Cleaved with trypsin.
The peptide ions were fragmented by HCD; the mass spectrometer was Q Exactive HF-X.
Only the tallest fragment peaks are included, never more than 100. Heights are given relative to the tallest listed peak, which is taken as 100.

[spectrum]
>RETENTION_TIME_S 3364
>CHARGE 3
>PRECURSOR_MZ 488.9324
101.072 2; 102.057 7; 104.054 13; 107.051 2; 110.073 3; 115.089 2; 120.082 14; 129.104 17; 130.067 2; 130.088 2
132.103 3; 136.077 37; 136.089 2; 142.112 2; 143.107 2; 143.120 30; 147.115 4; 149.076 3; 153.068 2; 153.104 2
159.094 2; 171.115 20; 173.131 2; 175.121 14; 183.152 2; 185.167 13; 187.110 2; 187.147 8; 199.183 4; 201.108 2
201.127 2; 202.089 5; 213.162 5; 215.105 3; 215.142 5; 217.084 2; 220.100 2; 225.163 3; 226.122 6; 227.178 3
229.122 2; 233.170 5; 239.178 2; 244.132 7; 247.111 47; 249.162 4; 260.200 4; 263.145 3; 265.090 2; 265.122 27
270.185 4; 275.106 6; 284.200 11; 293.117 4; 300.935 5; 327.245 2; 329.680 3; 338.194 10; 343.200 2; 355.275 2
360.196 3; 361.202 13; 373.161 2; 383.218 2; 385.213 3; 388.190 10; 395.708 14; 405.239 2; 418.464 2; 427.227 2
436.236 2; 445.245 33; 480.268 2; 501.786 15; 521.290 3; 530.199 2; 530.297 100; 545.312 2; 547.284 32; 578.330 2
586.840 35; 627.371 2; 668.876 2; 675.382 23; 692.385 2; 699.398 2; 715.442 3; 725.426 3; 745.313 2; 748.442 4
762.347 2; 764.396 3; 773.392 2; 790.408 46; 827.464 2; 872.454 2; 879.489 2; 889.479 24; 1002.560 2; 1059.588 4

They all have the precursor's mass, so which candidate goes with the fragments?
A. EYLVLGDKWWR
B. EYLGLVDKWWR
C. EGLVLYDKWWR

Option B. Counting the matched b and y ions gives 11 for A, 15 for B and 7 for C.

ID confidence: 99%
What each peak is: 102.06 a1, 136.08 immonium Y, 143.12 internal-LG-28, 159.09 immonium W, 171.12 internal-LG, 175.12 y1, 185.17 internal-LV-28, 187.11 internal-VD-28, 213.16 internal-LV, 215.11 internal-VD, 244.13 internal-DK, 265.12 a2, 270.19 internal-GLV, 275.11 b2-18, 284.20 internal-LGL, 293.12 b2, 329.68 y4-17^2, 338.19 y4^2, 343.20 internal-VDK, 361.20 y2, 385.21 internal-GLVD, 388.19 b3-18, 395.71 y5^2, 436.24 y6-18^2, 445.25 y6^2, 501.79 y7^2, 521.29 y8-18^2, 530.30 y8^2, 547.28 y3, 578.33 y9-17^2, 586.84 y9^2, 675.38 b6, 790.41 b7, 872.45 y6-17, 889.48 y6, 1002.56 y7, 1059.59 y8